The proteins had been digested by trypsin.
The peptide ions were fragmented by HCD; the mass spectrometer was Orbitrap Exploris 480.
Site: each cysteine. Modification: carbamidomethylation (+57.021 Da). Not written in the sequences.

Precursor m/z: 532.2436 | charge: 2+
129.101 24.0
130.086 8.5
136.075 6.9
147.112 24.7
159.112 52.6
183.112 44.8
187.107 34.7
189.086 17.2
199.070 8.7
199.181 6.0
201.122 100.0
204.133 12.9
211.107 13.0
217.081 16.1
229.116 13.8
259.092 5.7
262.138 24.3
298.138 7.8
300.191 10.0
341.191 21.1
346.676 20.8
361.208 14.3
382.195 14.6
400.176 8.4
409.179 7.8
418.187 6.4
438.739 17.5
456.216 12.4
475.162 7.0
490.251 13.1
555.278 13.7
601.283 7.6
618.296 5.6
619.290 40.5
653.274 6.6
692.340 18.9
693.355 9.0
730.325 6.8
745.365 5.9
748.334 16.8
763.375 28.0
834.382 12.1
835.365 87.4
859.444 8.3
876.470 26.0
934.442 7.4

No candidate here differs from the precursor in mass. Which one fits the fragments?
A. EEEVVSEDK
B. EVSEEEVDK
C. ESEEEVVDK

B, i.e. EVSEEEVDK. Matching the b and y ions to the spectrum gives 4 for A, 10 for B and 6 for C.

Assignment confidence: 99%
Peak annotations:
ion	m/z
y1-H2O+	129.101
y1-NH3+	130.086
y1+	147.112
int. VS-CO	159.112
int. VS	187.107
int. SE-CO	189.086
int. SE-H2O	199.070
a2+	201.122
b2-H2O+	211.107
int. SE	217.081
b2+	229.116
int. EE	259.092
y2+	262.138
b3-H2O+	298.138
y3+	361.208
y7-H2O++	409.179
y7++	418.187
int. SEEE	475.162
y4+	490.251
y5-H2O+	601.283
y5+	619.290
y6-H2O+	730.325
y6+	748.334
y7+	835.365
y8+	934.442